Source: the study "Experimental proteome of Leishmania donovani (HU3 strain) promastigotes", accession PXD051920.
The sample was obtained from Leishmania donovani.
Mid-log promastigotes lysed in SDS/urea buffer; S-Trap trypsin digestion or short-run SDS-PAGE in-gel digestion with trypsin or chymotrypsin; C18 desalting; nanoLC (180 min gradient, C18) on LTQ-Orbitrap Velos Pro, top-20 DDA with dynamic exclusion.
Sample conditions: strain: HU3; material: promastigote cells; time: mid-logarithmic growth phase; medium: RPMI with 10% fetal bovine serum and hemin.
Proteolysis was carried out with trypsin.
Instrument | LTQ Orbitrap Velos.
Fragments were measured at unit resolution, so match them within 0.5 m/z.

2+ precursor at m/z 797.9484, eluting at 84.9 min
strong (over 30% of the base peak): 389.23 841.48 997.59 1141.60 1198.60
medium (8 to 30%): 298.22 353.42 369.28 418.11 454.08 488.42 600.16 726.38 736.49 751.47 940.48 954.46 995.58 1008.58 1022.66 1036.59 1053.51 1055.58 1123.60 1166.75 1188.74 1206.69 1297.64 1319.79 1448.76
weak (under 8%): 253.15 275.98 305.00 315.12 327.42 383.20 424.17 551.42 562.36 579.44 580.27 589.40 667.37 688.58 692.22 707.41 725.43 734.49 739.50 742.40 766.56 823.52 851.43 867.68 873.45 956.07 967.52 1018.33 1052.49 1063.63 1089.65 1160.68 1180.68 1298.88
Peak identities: 298.22 (b3); 369.28 (a4); 389.23 (y3); 488.42 (y4); 562.36 (y11-18^2); 589.40 (y5); 726.38 (y6); 736.49 (b9-18); 823.52 (y7-18); 841.48 (y7); 851.43 (b10-18); 940.48 (y8); 997.59 (y9); 1036.59 (y10-18); 1089.65 (b12-18); 1123.60 (y11-18); 1141.60 (y11); 1180.68 (y12-18); 1188.74 (b13-18); 1198.60 (y12); 1206.69 (b13); 1297.64 (y13); 1319.79 (b14); 1448.76 (b15)
Peptide call: VVVVGSGGVDHTVLEK [very high, 99%]
Formula: C70H119N19O23
Error: +6.0 ppm
Intensity explained: 60%
Bond coverage: 12 of 15
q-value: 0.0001
Taxon: Leishmania donovani
Neutral mass: 1593.882 Da
Residues the ladder does not order: S6-G7